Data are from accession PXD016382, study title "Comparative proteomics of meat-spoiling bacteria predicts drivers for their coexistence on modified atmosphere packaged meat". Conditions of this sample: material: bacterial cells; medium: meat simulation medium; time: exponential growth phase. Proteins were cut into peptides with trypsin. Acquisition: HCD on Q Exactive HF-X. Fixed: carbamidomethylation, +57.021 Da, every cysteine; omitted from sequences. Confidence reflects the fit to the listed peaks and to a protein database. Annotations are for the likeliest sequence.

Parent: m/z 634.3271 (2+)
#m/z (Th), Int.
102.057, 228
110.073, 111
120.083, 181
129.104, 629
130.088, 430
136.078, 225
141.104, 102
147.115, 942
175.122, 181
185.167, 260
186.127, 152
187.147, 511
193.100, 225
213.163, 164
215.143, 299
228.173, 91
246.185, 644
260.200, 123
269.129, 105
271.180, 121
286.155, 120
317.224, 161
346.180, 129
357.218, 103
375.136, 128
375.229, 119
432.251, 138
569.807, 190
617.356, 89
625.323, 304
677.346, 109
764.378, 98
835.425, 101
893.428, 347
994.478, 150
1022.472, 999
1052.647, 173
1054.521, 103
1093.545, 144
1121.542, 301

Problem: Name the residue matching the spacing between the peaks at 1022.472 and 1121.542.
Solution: The residue matching the gap of 99.070 is valine (V), residue mass 99.068.

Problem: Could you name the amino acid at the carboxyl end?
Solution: K, lysine.

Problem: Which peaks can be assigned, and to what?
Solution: 147.115 [y1 +K] | 246.185 [y2 +V] | 375.229 [y3 +E] | 835.425 [y7] | 569.807 [y9++ +RF] | 286.155 [b2 +ER] | 677.346 [b5 +FPF] | 764.378 [b6 +S] | 893.428 [b7 +E] | 1022.472 [b8 +E] | 1121.542 [b9 +V] | 129.104 [y1-H2O] | 130.088 [y1-NH3] | 228.173 [y2-H2O] | 357.218 [y3-H2O] | 269.129 [b2-NH3] | 102.057 [a1] | 994.478 [a8] | 1093.545 [a9] | 625.323 [precursor-H2O++] | 120.083 [F immonium]

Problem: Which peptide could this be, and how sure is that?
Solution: ERFPFSEEVK (almost certain)

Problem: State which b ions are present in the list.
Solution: b2, b5, b6, b7, b8 and b9.

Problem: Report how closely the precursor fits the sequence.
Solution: The expected m/z is 634.3195, making the error +12.0 ppm.

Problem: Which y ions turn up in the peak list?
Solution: y1, y2, y3, y7 and y9.

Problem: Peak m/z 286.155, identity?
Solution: m/z 286.155 corresponds to b2, i.e. the first 2 residues (ER), charge 1+.